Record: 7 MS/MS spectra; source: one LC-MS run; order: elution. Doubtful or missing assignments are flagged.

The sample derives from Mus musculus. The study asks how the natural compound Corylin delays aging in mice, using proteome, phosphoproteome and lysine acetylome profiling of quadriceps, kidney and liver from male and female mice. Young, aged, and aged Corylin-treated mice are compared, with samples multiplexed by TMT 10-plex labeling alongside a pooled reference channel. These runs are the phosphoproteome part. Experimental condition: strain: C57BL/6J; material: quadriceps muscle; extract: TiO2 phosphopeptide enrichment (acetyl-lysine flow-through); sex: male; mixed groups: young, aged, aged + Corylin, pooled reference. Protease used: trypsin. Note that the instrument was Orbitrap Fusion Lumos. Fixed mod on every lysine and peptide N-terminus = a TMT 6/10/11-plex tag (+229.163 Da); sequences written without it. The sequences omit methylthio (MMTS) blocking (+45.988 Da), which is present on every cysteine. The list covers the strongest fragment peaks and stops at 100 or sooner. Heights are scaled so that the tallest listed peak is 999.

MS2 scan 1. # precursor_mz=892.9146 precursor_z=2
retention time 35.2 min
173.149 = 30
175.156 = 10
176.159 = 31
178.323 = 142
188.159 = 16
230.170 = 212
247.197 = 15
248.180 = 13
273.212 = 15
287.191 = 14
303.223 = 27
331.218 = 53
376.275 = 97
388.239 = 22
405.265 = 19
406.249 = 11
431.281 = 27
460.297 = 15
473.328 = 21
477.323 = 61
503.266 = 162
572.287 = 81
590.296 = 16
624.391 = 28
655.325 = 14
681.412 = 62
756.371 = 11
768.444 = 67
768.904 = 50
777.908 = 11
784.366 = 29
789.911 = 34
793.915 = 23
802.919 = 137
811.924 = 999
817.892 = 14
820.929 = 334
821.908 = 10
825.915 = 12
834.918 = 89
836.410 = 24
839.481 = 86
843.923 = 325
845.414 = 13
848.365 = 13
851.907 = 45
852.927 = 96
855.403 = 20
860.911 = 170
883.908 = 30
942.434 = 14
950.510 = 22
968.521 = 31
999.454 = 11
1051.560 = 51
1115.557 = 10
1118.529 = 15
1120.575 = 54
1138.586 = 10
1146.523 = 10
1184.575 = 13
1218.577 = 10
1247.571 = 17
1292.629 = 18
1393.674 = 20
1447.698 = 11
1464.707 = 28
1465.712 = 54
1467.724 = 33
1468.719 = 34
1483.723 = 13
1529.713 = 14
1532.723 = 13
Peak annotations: 843.923 -> p-H3PO4++, 230.170 -> cleaved tag, 860.911 -> p-CH4SO++, 503.266 -> b3, 376.275 -> y1, 839.481 -> y6, 572.287 -> b4-H3PO4, 768.444 -> y5, 681.412 -> y4, 477.323 -> y2, 331.218 -> b1, 1051.560 -> y8-CH4SO, 968.521 -> y7, 883.908 -> p-H2O++, 624.391 -> y3, 303.223 -> a1, 388.239 -> b2, 950.510 -> y7-H2O, 460.297 -> y2-NH3, 848.365 -> b6-H3PO4, 1184.575 -> y9-H3PO4, 1115.557 -> y8
Proposed peptide: TGDS[Phospho]M[Oxidation]EASGFTK
Confidence in the match: very strong
Could also be: nothing close
Theoretical neutral mass: 1783.8105 Da
Share of listed intensity explained: 38%
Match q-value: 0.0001
Protein's organism: Mus musculus

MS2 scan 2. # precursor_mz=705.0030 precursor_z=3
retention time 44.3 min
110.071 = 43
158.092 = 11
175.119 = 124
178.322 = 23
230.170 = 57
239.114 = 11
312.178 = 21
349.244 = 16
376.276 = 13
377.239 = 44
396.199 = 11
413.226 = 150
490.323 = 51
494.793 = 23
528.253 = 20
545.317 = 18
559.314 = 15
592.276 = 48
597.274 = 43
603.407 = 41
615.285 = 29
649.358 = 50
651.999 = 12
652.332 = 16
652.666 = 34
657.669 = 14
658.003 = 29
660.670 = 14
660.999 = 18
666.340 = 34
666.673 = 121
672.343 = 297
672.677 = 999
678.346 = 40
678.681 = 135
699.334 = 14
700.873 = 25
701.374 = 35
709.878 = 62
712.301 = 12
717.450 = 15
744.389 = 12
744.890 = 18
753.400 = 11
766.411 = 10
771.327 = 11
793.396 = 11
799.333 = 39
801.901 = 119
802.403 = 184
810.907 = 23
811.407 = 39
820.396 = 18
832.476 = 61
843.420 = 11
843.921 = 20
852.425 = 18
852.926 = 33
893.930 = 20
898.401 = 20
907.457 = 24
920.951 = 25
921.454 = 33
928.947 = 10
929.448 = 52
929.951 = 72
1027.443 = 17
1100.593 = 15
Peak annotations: 672.343 -> p-H3PO4+++, 802.403 -> b12-H3PO4++ isotope, 413.226 -> y3, 175.119 -> y1, 801.901 -> b12-H3PO4++, 832.476 -> b5, 230.170 -> cleaved tag, 490.323 -> b2, 592.276 -> y10-H3PO4++, 377.239 -> b1, 110.071 -> imm(H), 597.274 -> y5-H2O, 603.407 -> b3, 799.333 -> y7-H3PO4, 701.374 -> b10-H3PO4++ isotope, 921.454 -> b14-H3PO4++ isotope, 852.926 -> b13-H3PO4++ isotope, 615.285 -> y5, 920.951 -> b14-H3PO4++, 700.873 -> b10-H3PO4++, 494.793 -> b6++, 312.178 -> y2, 898.401 -> y8-H3PO4, 528.253 -> y4, 744.890 -> b11-H3PO4++ isotope, 852.425 -> b13-H3PO4++, 1027.443 -> y9-H3PO4, 349.244 -> a1, 717.450 -> b4, 1100.593 -> b7-NH3, 559.314 -> b7++, 699.334 -> p-NH3+++, 712.301 -> y6-H2O, 744.389 -> b11-H3PO4++, 396.199 -> y3-NH3, 158.092 -> y1-NH3
Proposed peptide: FIINDREVS[Phospho]DSDTHR
Confidence in the match: weak
Could also be: FIINDREVSDS[Phospho]DTHR [weak]
Protein's organism: Mus musculus

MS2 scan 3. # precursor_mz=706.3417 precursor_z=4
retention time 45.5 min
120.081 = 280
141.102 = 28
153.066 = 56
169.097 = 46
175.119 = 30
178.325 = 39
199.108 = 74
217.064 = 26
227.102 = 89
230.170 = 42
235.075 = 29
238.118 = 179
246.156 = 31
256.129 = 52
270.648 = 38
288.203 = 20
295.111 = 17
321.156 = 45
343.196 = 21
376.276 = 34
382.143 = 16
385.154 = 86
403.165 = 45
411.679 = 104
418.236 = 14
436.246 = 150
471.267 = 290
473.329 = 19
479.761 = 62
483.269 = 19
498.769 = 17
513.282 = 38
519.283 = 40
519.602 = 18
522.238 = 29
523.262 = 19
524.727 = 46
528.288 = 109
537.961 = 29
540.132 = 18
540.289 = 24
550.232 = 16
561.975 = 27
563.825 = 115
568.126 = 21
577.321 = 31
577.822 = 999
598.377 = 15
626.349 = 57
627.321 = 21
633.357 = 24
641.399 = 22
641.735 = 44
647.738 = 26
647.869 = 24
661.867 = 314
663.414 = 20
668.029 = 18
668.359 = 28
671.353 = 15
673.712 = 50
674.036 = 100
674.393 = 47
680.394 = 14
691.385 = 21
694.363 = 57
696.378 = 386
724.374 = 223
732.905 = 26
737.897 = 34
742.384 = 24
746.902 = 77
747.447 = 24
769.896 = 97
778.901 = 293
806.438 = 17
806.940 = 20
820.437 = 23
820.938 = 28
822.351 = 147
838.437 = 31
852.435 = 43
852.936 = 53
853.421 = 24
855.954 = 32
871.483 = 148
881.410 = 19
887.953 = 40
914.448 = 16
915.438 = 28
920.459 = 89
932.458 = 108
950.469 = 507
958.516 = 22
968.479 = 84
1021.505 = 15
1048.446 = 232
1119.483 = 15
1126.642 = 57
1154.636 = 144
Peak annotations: 577.822 -> b9++, 950.469 -> y10-H3PO4, 696.378 -> b12-H2O++, 661.867 -> b11++, 778.901 -> b13++, 471.267 -> y5, 120.081 -> imm(F), 1048.446 -> y10, 724.374 -> y8-H3PO4, 238.118 -> PAS-H2O internal, 436.246 -> b6++, 871.483 -> b6, 822.351 -> y8, 1154.636 -> b9, 528.288 -> b8++, 411.679 -> y8++, 769.896 -> b13-H2O++, 227.102 -> PE internal, 199.108 -> PE-CO internal, 479.761 -> b7++, 1126.642 -> a9, 626.349 -> b10++, 852.936 -> b14++ isotope, 256.129 -> PAS internal, 524.727 -> y10++, 169.097 -> PA internal, 403.165 -> y8-NH3++, 852.435 -> b14++, 230.170 -> cleaved tag, 519.283 -> b8-H2O++, 887.953 -> b15++, 270.648 -> y6-H3PO4++, 246.156 -> y2, 175.119 -> y1, 235.075 -> SM[Oxidation] internal, 141.102 -> PA-CO internal, 217.064 -> SM[Oxidation]-H2O internal, 853.421 -> y9-H3PO4, 540.289 -> y6-H3PO4, 958.516 -> b7, 627.321 -> y7-H3PO4, 295.111 -> M[Oxidation]F internal, 550.232 -> PASM[Oxidation]F internal, 382.143 -> SM[Oxidation]F internal, 1021.505 -> y11-H3PO4, 1119.483 -> y11
Proposed peptide: SRSPVDSPVPASM[Oxidation]FAPEPSS[Phospho]PGAAR
Confidence in the match: strong
Could also be: nothing close
Theoretical neutral mass: 2821.3309 Da
Share of listed intensity explained: 75%
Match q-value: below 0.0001
Protein's organism: Mus musculus

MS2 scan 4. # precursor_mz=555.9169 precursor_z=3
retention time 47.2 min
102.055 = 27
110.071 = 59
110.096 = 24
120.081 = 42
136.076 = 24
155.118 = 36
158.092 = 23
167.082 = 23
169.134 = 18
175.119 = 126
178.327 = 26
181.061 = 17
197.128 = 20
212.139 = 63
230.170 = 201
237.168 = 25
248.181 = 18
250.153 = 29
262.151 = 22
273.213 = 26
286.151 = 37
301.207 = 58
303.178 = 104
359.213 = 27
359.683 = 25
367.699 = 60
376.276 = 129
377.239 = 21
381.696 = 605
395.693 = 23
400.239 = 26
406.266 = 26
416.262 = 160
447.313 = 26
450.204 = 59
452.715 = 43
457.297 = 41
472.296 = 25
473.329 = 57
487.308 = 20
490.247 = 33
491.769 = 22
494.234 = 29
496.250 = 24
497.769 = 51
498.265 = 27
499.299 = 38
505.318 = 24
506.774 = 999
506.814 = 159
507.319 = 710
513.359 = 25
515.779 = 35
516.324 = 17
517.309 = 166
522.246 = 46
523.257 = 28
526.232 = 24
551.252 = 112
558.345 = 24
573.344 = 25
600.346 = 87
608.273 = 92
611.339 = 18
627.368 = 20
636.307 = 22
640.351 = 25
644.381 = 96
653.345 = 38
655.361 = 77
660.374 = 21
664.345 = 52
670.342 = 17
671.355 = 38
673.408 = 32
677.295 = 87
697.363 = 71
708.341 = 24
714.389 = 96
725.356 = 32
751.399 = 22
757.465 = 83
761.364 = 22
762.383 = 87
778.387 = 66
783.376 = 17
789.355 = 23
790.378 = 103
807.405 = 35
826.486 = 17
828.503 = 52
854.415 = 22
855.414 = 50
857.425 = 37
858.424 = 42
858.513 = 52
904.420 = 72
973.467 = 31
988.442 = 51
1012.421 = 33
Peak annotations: 230.170 -> cleaved tag, 517.309 -> y4, 416.262 -> y3, 175.119 -> y1, 551.252 -> b3, 303.178 -> y2, 790.378 -> b6-H3PO4, 714.389 -> y6-CH4SO, 608.273 -> b4, 677.295 -> b5-H3PO4, 600.346 -> y5-CH4SO, 904.420 -> b7-H3PO4, 778.387 -> y6, 450.204 -> b2, 301.207 -> b1, 664.345 -> y5, 499.299 -> y4-H2O, 286.151 -> y2-NH3, 250.153 -> y4-H2O++, 523.257 -> p-H3PO4+++, 273.213 -> a1, 158.092 -> y1-NH3, 761.364 -> y6-NH3
Proposed peptide: ACTGS[Phospho]LNM[Oxidation]TLQR
Confidence in the match: very strong
Could also be: nothing close
Theoretical neutral mass: 1664.7288 Da
Share of listed intensity explained: 27%
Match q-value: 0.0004
Protein's organism: Mus musculus

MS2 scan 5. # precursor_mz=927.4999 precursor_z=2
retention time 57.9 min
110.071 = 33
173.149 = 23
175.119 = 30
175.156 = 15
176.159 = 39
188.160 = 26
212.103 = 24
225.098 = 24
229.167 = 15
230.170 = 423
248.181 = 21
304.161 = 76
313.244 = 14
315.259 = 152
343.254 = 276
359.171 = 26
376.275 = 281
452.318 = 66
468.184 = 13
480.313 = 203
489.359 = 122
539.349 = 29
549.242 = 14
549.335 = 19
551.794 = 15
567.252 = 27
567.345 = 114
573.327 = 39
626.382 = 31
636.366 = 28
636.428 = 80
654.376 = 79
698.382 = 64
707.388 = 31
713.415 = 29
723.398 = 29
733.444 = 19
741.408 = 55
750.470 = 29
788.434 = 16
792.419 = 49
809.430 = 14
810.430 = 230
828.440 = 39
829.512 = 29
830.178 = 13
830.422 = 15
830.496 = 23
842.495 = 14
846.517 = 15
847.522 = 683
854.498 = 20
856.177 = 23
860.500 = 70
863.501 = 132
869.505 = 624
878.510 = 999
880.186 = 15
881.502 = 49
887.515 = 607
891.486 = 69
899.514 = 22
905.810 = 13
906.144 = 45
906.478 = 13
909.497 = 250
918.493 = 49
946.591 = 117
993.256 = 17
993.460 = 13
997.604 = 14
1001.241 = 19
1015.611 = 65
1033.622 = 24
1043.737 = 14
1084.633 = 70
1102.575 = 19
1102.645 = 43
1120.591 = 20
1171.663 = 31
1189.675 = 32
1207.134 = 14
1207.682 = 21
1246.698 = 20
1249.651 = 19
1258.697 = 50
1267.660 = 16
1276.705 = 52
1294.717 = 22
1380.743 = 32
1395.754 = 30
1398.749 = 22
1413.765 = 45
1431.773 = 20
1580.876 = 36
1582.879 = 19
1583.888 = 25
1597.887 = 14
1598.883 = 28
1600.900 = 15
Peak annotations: 878.510 -> p-H3PO4++, 847.522 -> y5, 230.170 -> cleaved tag, 376.275 -> y1, 343.254 -> b1, 909.497 -> b7-H3PO4, 810.430 -> b6-H3PO4, 480.313 -> b2, 315.259 -> a1, 489.359 -> y2, 946.591 -> y6, 567.345 -> b3, 636.428 -> y3, 654.376 -> b4, 452.318 -> a2, 1015.611 -> y7-H3PO4, 741.408 -> b5, 1276.705 -> y10-H3PO4, 918.493 -> p-H2O++, 1413.765 -> y11-H3PO4, 1102.645 -> y8-H3PO4, 110.071 -> imm(H), 1380.743 -> b11-H3PO4, 1189.675 -> y9-H3PO4, 707.388 -> y11-H3PO4++, 626.382 -> a4, 539.349 -> a3, 713.415 -> a5, 723.398 -> b5-H2O, 750.470 -> y4, 636.366 -> b4-H2O, 359.171 -> PNF internal, 225.098 -> HS internal, 212.103 -> PN internal, 830.496 -> y5-NH3, 1120.591 -> b9-H3PO4, 733.444 -> y4-NH3, 549.335 -> b3-H2O, 1267.660 -> b10-H3PO4
Proposed peptide: LHSSSS[Phospho]VPNFLK
Confidence in the match: strong
Could also be: nothing close
Theoretical neutral mass: 1852.9854 Da
Share of listed intensity explained: 63%
Protein's organism: Mus musculus

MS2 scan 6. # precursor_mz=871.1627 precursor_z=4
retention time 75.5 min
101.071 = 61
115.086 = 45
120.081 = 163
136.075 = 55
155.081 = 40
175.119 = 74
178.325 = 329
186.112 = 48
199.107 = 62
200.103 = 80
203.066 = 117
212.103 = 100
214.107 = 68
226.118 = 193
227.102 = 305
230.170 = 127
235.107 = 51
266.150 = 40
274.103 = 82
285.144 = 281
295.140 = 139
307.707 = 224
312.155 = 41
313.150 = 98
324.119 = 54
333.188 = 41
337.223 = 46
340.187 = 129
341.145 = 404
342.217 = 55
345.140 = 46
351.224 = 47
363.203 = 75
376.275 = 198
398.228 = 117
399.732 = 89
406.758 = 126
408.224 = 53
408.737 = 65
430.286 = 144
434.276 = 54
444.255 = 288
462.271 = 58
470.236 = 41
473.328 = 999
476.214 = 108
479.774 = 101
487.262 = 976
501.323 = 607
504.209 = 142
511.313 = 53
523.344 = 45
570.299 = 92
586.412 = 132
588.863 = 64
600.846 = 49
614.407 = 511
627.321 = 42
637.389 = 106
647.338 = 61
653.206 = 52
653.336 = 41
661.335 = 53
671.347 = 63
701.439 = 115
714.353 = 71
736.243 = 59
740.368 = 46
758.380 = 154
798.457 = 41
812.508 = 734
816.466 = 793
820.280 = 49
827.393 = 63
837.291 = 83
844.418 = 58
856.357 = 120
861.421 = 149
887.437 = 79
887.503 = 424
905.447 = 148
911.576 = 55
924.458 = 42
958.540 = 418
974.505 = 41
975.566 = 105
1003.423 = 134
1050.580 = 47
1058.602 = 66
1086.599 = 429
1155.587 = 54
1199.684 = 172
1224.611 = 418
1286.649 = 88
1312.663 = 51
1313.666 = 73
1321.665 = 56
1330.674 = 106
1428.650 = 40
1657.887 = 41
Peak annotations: 473.328 -> a3, 487.262 -> y5, 816.466 -> b6, 501.323 -> b3, 614.407 -> b4, 1086.599 -> b9, 887.503 -> b7, 958.540 -> b8, 341.145 -> PQD internal, 226.118 -> PQ internal, 1199.684 -> b10, 120.081 -> imm(F), 758.380 -> y8-H3PO4, 905.447 -> y9-H3PO4, 430.286 -> b2, 504.209 -> PQDY internal, 1003.423 -> y9, 586.412 -> a4, 230.170 -> cleaved tag, 856.357 -> y8, 203.066 -> SD internal, 701.439 -> b5, 1330.674 -> y14-H3PO4, 212.103 -> PGG internal, 313.150 -> TPGG internal, 570.299 -> y6-H3PO4, 274.103 -> SDA internal, 200.103 -> AQ internal, 175.119 -> y1, 1058.602 -> a9, 671.347 -> y7-H3PO4, 199.107 -> TP internal, 101.071 -> imm(Q), 136.075 -> imm(Y), 653.206 -> PQDYC internal, 235.107 -> FS internal, 345.140 -> SDAA internal, 470.236 -> y5-NH3, 333.188 -> y3, 798.457 -> b6-H2O, 1428.650 -> y14, 155.081 -> PG internal
Proposed peptide: TVAISDAAQLPQDYCTTPGGTLFSTT[Phospho]PGGTR
Confidence in the match: strong
Could also be: nothing close
Theoretical neutral mass: 3480.6145 Da
Share of listed intensity explained: 59%
Protein's organism: Mus musculus

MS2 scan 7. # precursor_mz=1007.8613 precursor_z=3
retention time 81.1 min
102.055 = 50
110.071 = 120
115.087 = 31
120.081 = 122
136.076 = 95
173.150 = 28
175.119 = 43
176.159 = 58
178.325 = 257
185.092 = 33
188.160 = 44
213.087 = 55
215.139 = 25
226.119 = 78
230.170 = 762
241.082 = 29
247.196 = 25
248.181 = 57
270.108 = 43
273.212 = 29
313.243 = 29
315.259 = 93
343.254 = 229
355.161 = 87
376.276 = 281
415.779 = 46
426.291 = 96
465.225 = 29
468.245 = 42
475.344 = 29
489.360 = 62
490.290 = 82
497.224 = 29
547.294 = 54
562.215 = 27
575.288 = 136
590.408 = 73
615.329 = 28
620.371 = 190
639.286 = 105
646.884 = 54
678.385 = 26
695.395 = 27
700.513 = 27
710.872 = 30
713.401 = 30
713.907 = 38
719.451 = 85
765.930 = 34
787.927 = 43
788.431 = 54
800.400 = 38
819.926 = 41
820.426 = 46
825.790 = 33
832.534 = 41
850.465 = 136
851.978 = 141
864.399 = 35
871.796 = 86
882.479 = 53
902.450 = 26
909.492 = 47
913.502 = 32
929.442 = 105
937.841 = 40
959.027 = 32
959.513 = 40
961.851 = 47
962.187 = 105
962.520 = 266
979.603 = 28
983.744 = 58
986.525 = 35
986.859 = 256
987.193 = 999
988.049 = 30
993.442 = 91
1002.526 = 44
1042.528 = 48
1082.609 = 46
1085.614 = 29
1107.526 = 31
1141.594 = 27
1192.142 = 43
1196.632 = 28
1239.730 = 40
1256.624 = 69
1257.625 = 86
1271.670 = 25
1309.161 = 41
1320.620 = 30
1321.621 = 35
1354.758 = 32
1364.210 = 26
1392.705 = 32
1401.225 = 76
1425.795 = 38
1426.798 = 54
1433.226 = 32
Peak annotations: 230.170 -> cleaved tag, 343.254 -> b1, 620.371 -> y6++, 575.288 -> b3-CH4SO, 929.442 -> b6-CH4SO, 639.286 -> b3, 426.291 -> b2-CH4SO, 136.076 -> imm(Y), 315.259 -> a1, 993.442 -> b6, 1257.625 -> y17-H2O++, 490.290 -> b2, 1256.624 -> b9-CH4SO, 1426.798 -> y8 isotope, 882.479 -> y5, 102.055 -> imm(E), 1042.528 -> b7-CH4SO, 1192.142 -> y16++, 1239.730 -> y6, 713.907 -> y8++ isotope, 1425.795 -> y8, 800.400 -> b5-CH4SO, 864.399 -> b5, 986.525 -> p-CH4SO+++, 1321.621 -> b9 isotope, 1354.758 -> y7, 1320.620 -> b9, 713.401 -> y8++, 1141.594 -> b8-CH4SO
Proposed peptide: LM[Oxidation]CPQEIVDYIADKKDVYE
Confidence in the match: very strong
Could also be: nothing close
Theoretical neutral mass: 3020.5517 Da
Share of listed intensity explained: 35%
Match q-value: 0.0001
Protein's organism: Mus musculus